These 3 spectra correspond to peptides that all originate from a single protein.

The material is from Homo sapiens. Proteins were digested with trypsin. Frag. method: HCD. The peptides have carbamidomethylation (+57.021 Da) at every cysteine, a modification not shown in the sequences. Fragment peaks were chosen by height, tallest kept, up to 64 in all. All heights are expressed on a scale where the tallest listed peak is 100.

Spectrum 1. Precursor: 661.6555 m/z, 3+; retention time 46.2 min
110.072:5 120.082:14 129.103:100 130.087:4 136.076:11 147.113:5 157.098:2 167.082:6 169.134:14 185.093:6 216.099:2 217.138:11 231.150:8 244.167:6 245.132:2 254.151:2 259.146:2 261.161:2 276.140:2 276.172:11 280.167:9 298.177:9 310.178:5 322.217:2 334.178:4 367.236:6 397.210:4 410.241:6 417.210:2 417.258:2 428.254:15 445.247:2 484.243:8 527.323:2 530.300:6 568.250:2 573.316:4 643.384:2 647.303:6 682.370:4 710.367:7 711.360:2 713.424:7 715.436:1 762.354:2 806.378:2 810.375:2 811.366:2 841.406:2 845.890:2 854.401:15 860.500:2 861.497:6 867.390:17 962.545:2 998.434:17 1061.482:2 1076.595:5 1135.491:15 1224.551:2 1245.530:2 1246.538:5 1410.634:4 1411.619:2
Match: FKPSLFQHMGYYSSYK (high)
Interpreted peaks: 110.07 = imm. H | 120.08 = imm. F | 129.10 = y1-H2O | 130.09 = y1-NH3 | 136.08 = imm. Y | 147.11 = y1 | 259.15 = b2-NH3 | 276.17 = b2 | 280.17 = int. PSL-H2O | 298.18 = int. PSL | 310.18 = y2 | 397.21 = y3 | 445.25 = int. PSLF | 484.24 = y4 | 568.25 = y9^2 | 647.30 = y5 | 710.37 = int. PSLFQH | 762.35 = y12^2 | 810.38 = y6 | 845.89 = y14-NH3^2 | 854.40 = y14^2 | 867.39 = y7 | 998.43 = y8 | 1135.49 = y9 | 1410.63 = y11

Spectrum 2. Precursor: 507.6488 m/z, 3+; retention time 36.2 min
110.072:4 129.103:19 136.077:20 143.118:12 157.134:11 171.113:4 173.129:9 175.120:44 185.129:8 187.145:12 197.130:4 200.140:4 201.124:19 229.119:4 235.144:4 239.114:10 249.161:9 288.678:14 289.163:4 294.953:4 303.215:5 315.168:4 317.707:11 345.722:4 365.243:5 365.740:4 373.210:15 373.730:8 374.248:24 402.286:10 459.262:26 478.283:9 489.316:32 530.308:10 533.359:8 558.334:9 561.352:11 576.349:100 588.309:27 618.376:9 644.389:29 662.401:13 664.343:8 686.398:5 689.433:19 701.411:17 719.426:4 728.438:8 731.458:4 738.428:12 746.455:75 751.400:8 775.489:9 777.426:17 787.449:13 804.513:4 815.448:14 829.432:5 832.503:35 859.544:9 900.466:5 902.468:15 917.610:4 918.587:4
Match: KRYLTIGLSSVKR (high)
Interpreted peaks: 136.08 = imm. Y | 143.12 = int. IG-CO | 171.11 = int. IG | 173.13 = int. LS-CO | 175.12 = y1 | 201.12 = int. LS | 288.68 = y5^2 | 303.22 = y2 | 373.73 = y7^2 | 402.29 = y3 | 489.32 = y4 | 533.36 = a4 | 558.33 = y5-H2O | 561.35 = b4 | 576.35 = y5 | 644.39 = b5-H2O | 662.40 = b5 | 689.43 = y6 | 728.44 = y7-H2O | 746.46 = y7 | 775.49 = b6 | 804.51 = a7 | 832.50 = b7 | 859.54 = y8

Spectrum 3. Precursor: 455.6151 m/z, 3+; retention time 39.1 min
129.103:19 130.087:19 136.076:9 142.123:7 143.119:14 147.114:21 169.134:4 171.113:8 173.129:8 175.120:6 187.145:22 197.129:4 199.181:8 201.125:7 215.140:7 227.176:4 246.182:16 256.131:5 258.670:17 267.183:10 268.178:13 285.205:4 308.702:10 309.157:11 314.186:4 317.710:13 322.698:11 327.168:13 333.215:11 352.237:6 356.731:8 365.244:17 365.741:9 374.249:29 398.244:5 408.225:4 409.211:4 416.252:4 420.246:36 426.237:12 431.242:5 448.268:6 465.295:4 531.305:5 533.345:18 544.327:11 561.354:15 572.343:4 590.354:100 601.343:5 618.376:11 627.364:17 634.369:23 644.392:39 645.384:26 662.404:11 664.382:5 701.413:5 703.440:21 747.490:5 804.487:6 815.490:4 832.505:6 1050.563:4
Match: KRYLTIGLSSVK (high)
Interpreted peaks: 129.10 = y1-H2O | 130.09 = y1-NH3 | 136.08 = imm. Y | 143.12 = int. IG-CO | 147.11 = y1 | 171.11 = int. IG | 173.13 = int. LS-CO | 187.15 = int. LT-CO | 197.13 = int. LT-H2O | 201.13 = int. LS | 215.14 = int. LT | 246.18 = y2 | 268.18 = b2-NH3 | 285.21 = b2 | 322.70 = b5-H2O^2 | 333.22 = y3 | 420.25 = y4 | 431.24 = b3-NH3 | 448.27 = b3 | 544.33 = b4-NH3 | 561.35 = b4 | 572.34 = y6-H2O | 590.35 = y6 | 644.39 = b5-H2O | 662.40 = b5 | 703.44 = y7 | 804.49 = y8 | 832.51 = b7

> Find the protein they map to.
Alpha-1,3-mannosyl-glycoprotein 4-beta-N-acetylglucosaminyltransferase C (MGAT4C, Q9UBM8).

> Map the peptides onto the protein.
KRYLTIGLSSVK (98-109), KRYLTIGLSSVKR (98-110), FKPSLFQHMGYYSSYK (304-319).

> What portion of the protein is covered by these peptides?
The peptides include 29 of the 478 residues of the protein (6%).